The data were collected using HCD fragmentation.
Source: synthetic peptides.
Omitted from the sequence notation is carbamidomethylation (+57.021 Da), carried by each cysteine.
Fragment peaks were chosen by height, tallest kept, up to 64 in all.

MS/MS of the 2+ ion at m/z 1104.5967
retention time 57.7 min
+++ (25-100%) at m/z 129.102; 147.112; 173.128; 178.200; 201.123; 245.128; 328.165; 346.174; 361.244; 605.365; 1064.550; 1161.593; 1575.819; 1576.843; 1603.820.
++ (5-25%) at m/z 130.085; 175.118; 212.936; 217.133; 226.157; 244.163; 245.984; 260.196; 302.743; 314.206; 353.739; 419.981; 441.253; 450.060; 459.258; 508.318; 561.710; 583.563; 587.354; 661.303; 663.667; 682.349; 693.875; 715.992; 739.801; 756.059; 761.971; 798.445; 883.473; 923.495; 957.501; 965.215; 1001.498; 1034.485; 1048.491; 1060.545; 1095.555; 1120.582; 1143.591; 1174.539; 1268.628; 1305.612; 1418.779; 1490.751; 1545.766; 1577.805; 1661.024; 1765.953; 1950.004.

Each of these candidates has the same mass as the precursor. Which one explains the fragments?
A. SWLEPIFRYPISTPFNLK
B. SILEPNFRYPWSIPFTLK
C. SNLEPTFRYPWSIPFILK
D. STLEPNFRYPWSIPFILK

B, which is SILEPNFRYPWSIPFTLK. b and y ions that find a matching peak: 3 for A, 12 for B, 2 for C and 2 for D.

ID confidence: 0.99
Fragment ions:
m/z 129.102: y1-H2O
m/z 130.085: y1-NH3
m/z 147.112: y1
m/z 173.128: a2
m/z 201.123: b2
m/z 260.196: y2
m/z 314.206: b3
m/z 328.165: internal PFT-H2O
m/z 346.174: internal PFT
m/z 361.244: y3
m/z 459.258: internal IPFT
m/z 508.318: y4
m/z 587.354: y5-H2O
m/z 605.365: y5
m/z 883.473: y14^2+
m/z 1120.582: b9
m/z 1490.751: b12
m/z 1575.819: a13
m/z 1603.820: b13
m/z 1765.953: y14